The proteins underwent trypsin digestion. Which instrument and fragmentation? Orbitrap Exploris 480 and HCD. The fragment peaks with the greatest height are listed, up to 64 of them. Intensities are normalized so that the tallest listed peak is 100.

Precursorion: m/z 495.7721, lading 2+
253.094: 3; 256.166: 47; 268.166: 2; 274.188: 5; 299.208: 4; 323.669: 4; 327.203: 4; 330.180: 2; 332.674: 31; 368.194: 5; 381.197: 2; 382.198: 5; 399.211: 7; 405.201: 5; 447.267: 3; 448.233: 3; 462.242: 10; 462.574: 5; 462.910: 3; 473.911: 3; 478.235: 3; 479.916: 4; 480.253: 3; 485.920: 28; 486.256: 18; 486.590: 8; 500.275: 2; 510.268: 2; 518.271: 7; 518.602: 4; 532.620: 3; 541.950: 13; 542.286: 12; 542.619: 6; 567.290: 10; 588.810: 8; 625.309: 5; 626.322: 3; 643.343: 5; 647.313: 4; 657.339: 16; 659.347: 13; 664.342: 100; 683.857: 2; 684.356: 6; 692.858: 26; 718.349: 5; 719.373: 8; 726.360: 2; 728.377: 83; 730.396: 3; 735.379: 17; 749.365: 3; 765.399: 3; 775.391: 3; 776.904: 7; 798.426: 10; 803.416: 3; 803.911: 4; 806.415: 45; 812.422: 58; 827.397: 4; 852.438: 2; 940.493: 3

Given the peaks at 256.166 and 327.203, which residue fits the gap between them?
Gap: 71.037 | Match: alanine (A) | Residue mass: 71.037

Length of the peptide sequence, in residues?
Residues: 10.

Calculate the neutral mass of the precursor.
The value is 989.530 Da, the product of (m/z − 1.00728) and 2.

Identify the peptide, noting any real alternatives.
ALAAPGTYAR, secure

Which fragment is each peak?
y6 = 664.342, b3 = 256.166, y8 = 806.415, y6 2+ = 332.674, y7 = 735.379, y5 = 567.290, y7 2+ = 368.194, y7-NH3 = 718.349, b4 = 327.203, y6-H2O 2+ = 323.669, a4 = 299.208, y6-NH3 = 647.313, y4 = 510.268

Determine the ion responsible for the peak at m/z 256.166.
m/z 256.166: b3, the first 3 residues (ALA), charge 1+.

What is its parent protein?
Glutamate-1-semialdehyde 2,1-aminomutase (hemL, Q1DFA7), residues 316 to 325.